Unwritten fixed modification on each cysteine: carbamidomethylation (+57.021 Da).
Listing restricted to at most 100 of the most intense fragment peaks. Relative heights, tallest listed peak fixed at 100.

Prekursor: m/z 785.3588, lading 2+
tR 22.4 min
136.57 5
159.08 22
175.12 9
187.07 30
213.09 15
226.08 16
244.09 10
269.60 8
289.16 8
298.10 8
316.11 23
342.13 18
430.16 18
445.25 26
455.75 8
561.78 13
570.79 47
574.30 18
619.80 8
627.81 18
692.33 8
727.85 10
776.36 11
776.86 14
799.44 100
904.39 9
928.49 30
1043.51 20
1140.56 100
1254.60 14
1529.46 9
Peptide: DAENPDEPKEGVNR - 99%
Mods: none | Molecular formula: C63H100N20O27 | Calculated mass: 1568.7067 Da | Precursor mass error: -2.3 ppm | Matched intensity: 92% | Backbone bonds with an ion: 11 of 13 | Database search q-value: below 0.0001 | Species: Homo sapiens | Precursor neutral mass: 1568.703 Da
Explained peaks: a2 159.08, y1 175.12, b2 187.07, internal PD 213.09, internal EN-18 226.08, internal EN 244.09, y2 289.16, b3-18 298.10, b3 316.11, internal PDE 342.13, b4 430.16, y4 445.25, y8-18^2+ 455.75, y10-18^2+ 561.78, y10^2+ 570.79, y5 574.30, y11^2+ 627.81, y12^2+ 692.33, y13^2+ 727.85, parent-18^2+ 776.36, y7 799.44, y8 928.49, y9 1043.51, y10 1140.56, y11 1254.60

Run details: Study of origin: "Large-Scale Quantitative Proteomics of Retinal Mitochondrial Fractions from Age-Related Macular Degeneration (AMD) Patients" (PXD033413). In terms of species, the sample is from Homo sapiens. Conditions of this sample: material: retinal pigment epithelium, organelle-enriched fraction; clinical group: early AMD (Minnesota Grading System stage 2). Proteins were proteolysed with trypsin. MS/MS acquired on Orbitrap Fusion Lumos.